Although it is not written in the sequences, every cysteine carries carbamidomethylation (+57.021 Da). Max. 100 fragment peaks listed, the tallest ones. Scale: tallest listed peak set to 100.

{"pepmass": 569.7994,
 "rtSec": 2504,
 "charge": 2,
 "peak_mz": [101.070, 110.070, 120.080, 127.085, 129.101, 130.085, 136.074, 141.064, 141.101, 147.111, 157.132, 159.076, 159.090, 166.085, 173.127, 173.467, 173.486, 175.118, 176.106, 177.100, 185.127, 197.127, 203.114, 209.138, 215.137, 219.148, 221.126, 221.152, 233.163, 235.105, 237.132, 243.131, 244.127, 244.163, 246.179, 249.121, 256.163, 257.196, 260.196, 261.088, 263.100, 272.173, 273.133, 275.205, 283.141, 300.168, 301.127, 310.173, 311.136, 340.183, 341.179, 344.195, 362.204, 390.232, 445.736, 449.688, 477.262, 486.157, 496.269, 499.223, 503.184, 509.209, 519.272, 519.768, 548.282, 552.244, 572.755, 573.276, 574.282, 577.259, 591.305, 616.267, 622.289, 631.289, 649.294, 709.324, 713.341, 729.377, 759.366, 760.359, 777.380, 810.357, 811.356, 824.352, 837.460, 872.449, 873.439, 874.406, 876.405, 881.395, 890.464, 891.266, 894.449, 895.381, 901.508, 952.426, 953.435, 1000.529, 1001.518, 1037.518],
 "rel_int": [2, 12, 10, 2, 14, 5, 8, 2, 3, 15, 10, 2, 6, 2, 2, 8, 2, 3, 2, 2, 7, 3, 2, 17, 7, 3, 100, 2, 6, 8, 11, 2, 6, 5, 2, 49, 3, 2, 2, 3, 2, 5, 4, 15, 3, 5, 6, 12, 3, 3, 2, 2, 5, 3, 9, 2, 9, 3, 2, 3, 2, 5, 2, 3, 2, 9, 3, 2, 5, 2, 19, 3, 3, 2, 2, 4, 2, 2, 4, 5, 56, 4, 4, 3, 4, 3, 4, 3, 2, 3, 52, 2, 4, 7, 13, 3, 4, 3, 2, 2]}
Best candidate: TFIWNSDKK
ID confidence: 0.99
Lower-ranked matches: n/a
Precursor error: +2.1 ppm
Protein: Sodium/potassium-transporting ATPase subunit beta (H4Q32_012121, A0ABQ8ML33)
Species: Labeo rohita
Observed mass: 1137.584 Da
Fragment assignments: 120.080 (imm F) | 129.101 (y1-H2O) | 130.085 (y1-NH3) | 147.111 (y1) | 159.090 (imm W) | 221.126 (a2) | 244.127 (int DK) | 249.121 (b2) | 257.196 (y2-H2O) | 272.173 (int IW-CO) | 273.133 (int WN-CO) | 275.205 (y2) | 300.168 (int IW) | 301.127 (int WN) | 344.195 (b3-H2O) | 362.204 (b3) | 390.232 (y3) | 445.736 (y7^2+) | 477.262 (y4) | 503.184 (int WNSD) | 519.272 (y8^2+) | 548.282 (b4) | 574.282 (y5-NH3) | 591.305 (y5) | 759.366 (y6-H2O) | 760.359 (y6-NH3) | 777.380 (y6) | 872.449 (y7-H2O) | 873.439 (y7-NH3) | 890.464 (y7)

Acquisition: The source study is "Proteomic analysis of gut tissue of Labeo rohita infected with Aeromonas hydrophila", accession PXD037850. Taxon: Labeo rohita. The sample: material: intestine tissue; treatment: vehicle (PBS injection); time: 48 hours post infection. Proteolytic enzyme: trypsin. MS/MS on Orbitrap Fusion, fragmentation by HCD.